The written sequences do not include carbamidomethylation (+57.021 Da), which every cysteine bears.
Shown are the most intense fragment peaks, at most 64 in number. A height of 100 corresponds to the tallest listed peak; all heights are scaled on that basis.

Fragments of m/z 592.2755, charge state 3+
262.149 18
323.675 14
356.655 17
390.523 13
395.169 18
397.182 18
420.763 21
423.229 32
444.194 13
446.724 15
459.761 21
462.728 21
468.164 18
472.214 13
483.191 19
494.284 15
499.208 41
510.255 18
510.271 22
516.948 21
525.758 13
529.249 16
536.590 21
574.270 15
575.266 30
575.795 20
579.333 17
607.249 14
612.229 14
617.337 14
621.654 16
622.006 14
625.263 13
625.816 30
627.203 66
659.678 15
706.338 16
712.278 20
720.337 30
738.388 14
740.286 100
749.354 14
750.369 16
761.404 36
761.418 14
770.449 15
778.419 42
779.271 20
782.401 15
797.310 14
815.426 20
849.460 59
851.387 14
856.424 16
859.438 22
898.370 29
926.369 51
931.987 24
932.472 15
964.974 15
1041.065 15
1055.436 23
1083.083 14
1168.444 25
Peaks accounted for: y3 = 423.229 | b9^2+ = 499.208 | b6 = 627.203 | b7 = 740.286 | y13-H2O^2+ = 749.354 | y7-NH3 = 761.404 | y7 = 778.419 | y8 = 849.460 | a8 = 898.370 | b8 = 926.369 | b11 = 1168.444
Candidate: DSGHDDLWAGNIATFR
Estimated confidence: good, 90%
Intensity explained: 35%; Backbone bonds with an ion: 6 of 15; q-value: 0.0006; Protein: Dihydromethanophenazine:CoB--CoM heterodisulfide reductase subunit D (NEF87_000687, A0ABY6HLL8); Residues: 191-206; Neutral mass: 1773.805 Da; Stretches of unproven order: D1-D6, G10-N11, I12-A13, T14-R16

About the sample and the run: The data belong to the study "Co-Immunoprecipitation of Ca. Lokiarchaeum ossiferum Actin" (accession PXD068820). Sample organism: Candidatus Lokiarchaeum ossiferum. Recorded for this sample: material: formaldehyde-crosslinked cell lysate; treatment: anti-Lokiactin antibody pull-down; extract: immunoprecipitation, on-bead digest. Protease: trypsin. The instrument in this experiment was timsTOF HT.